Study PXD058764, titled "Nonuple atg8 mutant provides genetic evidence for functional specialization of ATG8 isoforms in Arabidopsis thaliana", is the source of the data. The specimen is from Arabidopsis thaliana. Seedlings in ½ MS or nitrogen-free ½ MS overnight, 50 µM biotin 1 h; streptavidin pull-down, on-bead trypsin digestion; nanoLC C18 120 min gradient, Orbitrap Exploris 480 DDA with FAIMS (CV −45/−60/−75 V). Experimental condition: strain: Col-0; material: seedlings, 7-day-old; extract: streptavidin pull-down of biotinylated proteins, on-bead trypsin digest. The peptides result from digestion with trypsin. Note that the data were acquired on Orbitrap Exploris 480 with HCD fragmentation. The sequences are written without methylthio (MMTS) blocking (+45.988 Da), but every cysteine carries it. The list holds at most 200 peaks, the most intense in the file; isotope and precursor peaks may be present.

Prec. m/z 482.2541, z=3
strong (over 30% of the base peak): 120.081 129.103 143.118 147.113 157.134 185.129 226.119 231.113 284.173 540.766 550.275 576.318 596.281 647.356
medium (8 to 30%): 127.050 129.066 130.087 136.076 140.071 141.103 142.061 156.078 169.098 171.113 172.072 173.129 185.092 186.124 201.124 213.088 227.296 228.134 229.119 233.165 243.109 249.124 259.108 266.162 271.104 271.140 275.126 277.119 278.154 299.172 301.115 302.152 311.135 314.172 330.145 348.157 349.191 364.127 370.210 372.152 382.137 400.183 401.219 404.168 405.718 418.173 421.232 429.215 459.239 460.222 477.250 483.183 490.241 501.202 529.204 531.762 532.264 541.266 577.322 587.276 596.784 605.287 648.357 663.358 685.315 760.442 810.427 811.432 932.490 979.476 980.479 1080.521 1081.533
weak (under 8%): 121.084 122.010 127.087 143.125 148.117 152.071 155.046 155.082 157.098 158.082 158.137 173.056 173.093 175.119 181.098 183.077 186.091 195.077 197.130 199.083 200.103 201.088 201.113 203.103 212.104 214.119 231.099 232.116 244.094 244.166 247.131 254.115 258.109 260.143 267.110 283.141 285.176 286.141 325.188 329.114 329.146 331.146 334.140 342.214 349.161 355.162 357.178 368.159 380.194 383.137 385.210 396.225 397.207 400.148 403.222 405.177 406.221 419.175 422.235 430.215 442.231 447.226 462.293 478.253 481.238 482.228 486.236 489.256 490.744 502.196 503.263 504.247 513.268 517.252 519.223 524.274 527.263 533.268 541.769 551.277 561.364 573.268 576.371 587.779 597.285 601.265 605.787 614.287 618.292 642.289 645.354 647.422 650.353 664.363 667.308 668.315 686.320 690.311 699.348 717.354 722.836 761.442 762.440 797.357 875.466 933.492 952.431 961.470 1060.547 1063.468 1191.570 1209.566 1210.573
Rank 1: AIEAGAGDLAVQAMK (very high, 99%)
Calculated mass: 1443.7392 Da; Error: +0.9 ppm; Bonds covered: 13 of 14; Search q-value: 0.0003
Peak assignments: 129.103 y1-H2O, 130.087 y1-NH3, 147.113 y1, 148.117 y1 isotope, 157.134 a2, 158.137 a2 isotope, 185.129 b2, 200.103 AGA internal, 244.094 AGD internal, 258.109 EAG internal, 260.143 y2-H2O, 278.154 y2, 286.141 GDL internal, 299.172 AVQ internal, 301.115 GAGD internal, 314.172 b3, 329.146 EAGA internal, 331.146 QAM internal, 349.191 y3, 357.178 AGDL internal, 370.210 AVQA internal, 385.210 b4, 430.215 VQAM internal, 442.231 b5, 459.239 y4-H2O, 460.222 y4-NH3, 477.250 y4, 478.253 y4 isotope, 513.268 b6, 576.318 y5, 577.322 y5 isotope, 647.356 y6, 648.357 y6 isotope, 667.308 b8-H2O, 668.315 b8-H2O isotope, 685.315 b8, 686.320 b8 isotope, 760.442 y7, 761.442 y7 isotope, 875.466 y8, 932.490 y9, 933.492 y9 isotope, 1060.547 y11